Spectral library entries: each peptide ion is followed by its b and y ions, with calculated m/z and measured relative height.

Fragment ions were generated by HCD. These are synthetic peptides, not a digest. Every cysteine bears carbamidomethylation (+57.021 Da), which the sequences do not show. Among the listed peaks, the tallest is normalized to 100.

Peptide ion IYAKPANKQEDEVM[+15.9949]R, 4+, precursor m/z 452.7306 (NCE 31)
175.12 (6) = y1+
277.15 (6) = b2+
322.15 (9) = y2+
421.22 (9) = y3+
444.88 (15) = y11+++
461.70 (1) = y7++
487.58 (16) = y12+++
511.26 (4) = y13+++
525.75 (4) = y8++
550.27 (11) = y4+
565.61 (34) = y14+++
582.77 (9) = y9++
618.29 (7) = y10++
665.29 (9) = y5+
666.81 (100) = y11++
730.86 (9) = y12++
766.38 (4) = y13++
794.33 (10) = y6+
922.39 (8) = y7+
1050.49 (1) = y8+

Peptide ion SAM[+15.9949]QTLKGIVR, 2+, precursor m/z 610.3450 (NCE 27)
159.08 (11) = b2+
175.12 (32) = y1+
274.19 (14) = y2+
306.11 (12) = b3+
387.27 (2) = y3+
434.17 (5) = b4+
444.29 (55) = y4+
457.79 (10) = y8++
531.31 (100) = y9++
535.22 (11) = b5+
566.83 (16) = y10++
572.39 (43) = y5+
648.30 (8) = b6+
685.47 (34) = y6+
786.52 (53) = y7+
914.58 (43) = y8+
946.50 (5) = b9+
1045.57 (10) = b10+
1061.61 (3) = y9+

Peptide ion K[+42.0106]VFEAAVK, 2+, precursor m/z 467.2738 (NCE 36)
147.11 (48) = y1+
246.18 (46) = y2+
270.18 (30) = b2+
317.22 (30) = y3+
388.26 (46) = y4+
417.25 (7) = b3+
517.30 (21) = y5+
546.29 (5) = b4+
617.33 (7) = b5+
664.37 (100) = y6+
688.37 (1) = b6+
763.43 (27) = y7+

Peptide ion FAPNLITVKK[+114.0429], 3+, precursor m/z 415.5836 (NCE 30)
219.11 (51) = b2+
261.16 (34) = y1+
295.19 (1) = y4++
389.25 (85) = y2+
408.27 (1) = y6++
430.21 (12) = b4+
488.32 (27) = y3+
513.82 (20) = y8++
543.29 (23) = b5+
549.34 (2) = y9++
589.37 (100) = y4+
656.38 (1) = b6+
702.45 (41) = y5+
815.53 (27) = y6+
929.58 (17) = y7+

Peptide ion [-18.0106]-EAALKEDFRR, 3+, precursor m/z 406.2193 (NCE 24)
175.12 (2) = y1+
239.65 (100) = y3++
297.16 (2) = y4++
361.68 (5) = y5++
425.73 (17) = y6++
482.27 (5) = y7++
517.79 (4) = y8++
739.36 (16) = b7+

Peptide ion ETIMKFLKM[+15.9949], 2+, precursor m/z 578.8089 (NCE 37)
166.05 (100) = y1+
231.10 (42) = b2+
294.15 (80) = y2+
341.70 (6) = y5++
344.18 (19) = b3+
407.23 (45) = y3+
463.76 (7) = y7++
475.22 (4) = b4+
496.29 (3) = b8++
514.29 (8) = y8++
554.30 (38) = y4+
603.32 (5) = b5+
682.40 (46) = y5+
750.39 (13) = b6+
813.44 (46) = y6+
926.52 (13) = y7+
991.56 (1) = b8+
1027.57 (2) = y8+

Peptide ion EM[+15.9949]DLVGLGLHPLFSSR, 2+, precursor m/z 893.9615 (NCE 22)
706.39 (100) = y6+
843.45 (67) = y7+
1013.55 (67) = y9+
1081.53 (67) = b10+
1183.66 (67) = y11+

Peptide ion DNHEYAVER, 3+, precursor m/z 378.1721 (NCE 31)
175.12 (87) = y1+
202.12 (7) = y3++
304.16 (75) = y2+
367.14 (21) = b3+
403.23 (100) = y3+
452.22 (3) = y7++
474.27 (46) = y4+
496.18 (42) = b4+
637.33 (8) = y5+
659.24 (24) = b5+
730.28 (9) = b6+

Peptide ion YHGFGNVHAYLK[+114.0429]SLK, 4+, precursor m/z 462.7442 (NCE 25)
147.11 (49) = y1+
260.20 (17) = y2+
295.19 (3) = y4++
301.13 (100) = b2+
347.23 (93) = y3+
358.15 (8) = b3+
429.58 (3) = y10+++
456.71 (24) = b8++
492.23 (46) = b9++
497.61 (19) = y12+++
501.25 (16) = b12+++
516.62 (8) = y13+++
530.26 (6) = b13+++
537.31 (17) = y8++
562.30 (16) = y14+++
567.95 (6) = b14+++
573.76 (77) = b10++
586.84 (7) = y9++
589.37 (30) = y4+
630.30 (48) = b11++
643.86 (37) = y10++
672.38 (76) = y11++
676.28 (14) = b6+
745.91 (30) = y12++
775.35 (16) = b7+
794.89 (4) = b13++
912.41 (3) = b8+
936.55 (3) = y7+

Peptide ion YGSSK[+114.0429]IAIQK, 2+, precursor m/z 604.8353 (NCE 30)
147.11 (69) = y1+
221.09 (67) = b2+
275.17 (70) = y2+
308.12 (23) = b3+
388.26 (51) = y3+
395.16 (4) = b4+
407.76 (12) = y6++
411.21 (3) = b7++
451.28 (28) = y7++
459.29 (100) = y4+
467.75 (2) = b8++
494.79 (62) = y8++
523.30 (42) = y9++
531.78 (3) = b9++
572.38 (79) = y5+
637.29 (26) = b5+
750.38 (33) = b6+
814.51 (31) = y6+
821.42 (40) = b7+
901.55 (43) = y7+
934.50 (35) = b8+
988.58 (42) = y8+
1045.60 (58) = y9+
1062.56 (15) = b9+

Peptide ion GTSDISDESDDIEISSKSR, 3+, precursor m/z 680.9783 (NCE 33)
159.08 (26) = b2+
175.12 (5) = y1+
262.15 (8) = y2+
339.20 (2) = y6++
361.14 (25) = b4+
390.25 (5) = y3+
403.72 (2) = y7++
460.26 (3) = y8++
474.22 (9) = b5+
477.28 (14) = y4+
517.78 (6) = y9++
564.31 (51) = y5+
575.29 (5) = y10++
618.81 (18) = y11++
677.39 (35) = y6+
683.33 (19) = y12++
740.84 (26) = y13++
784.36 (100) = y14++
806.44 (58) = y7+
840.90 (14) = y15++
898.41 (10) = y16++
919.52 (21) = y8+
941.93 (15) = y17++
1034.55 (17) = y9+
1149.57 (15) = y10+
1236.61 (18) = y11+
1365.65 (2) = y12+
1480.68 (1) = y13+
1567.71 (4) = y14+

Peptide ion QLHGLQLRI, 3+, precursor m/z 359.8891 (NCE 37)
132.10 (7) = y1+
218.62 (5) = b4++
242.15 (7) = b2+
288.20 (100) = y2+
379.21 (2) = b3+
401.29 (51) = y3+
418.76 (5) = y7++
436.23 (19) = b4+
529.35 (40) = y4+
549.31 (7) = b5+
642.43 (5) = y5+
699.45 (33) = y6+

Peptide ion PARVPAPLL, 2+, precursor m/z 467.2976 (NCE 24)
132.10 (14) = y1+
169.10 (2) = b2+
245.19 (2) = y2+
261.16 (2) = b5++
296.68 (7) = b6++
342.24 (25) = y3+
345.21 (100) = b7++
401.75 (64) = b8++
424.27 (4) = b4+
510.33 (3) = y5+
521.32 (3) = b5+
592.36 (70) = b6+
765.50 (2) = y7+
802.49 (22) = b8+
836.54 (3) = y8+

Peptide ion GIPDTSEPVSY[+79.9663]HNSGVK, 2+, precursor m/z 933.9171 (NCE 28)
390.23 (2) = y4+
584.26 (7) = y10++
641.34 (3) = y6+
692.30 (2) = y12++
700.31 (3) = b7+
742.82 (10) = y13++
848.86 (100) = y15++
884.37 (1) = y7+
971.40 (9) = y8+
1070.47 (1) = y9+
1167.52 (46) = y10+
1296.56 (3) = y11+
1383.59 (6) = y12+
1484.64 (2) = y13+
1599.67 (2) = y14+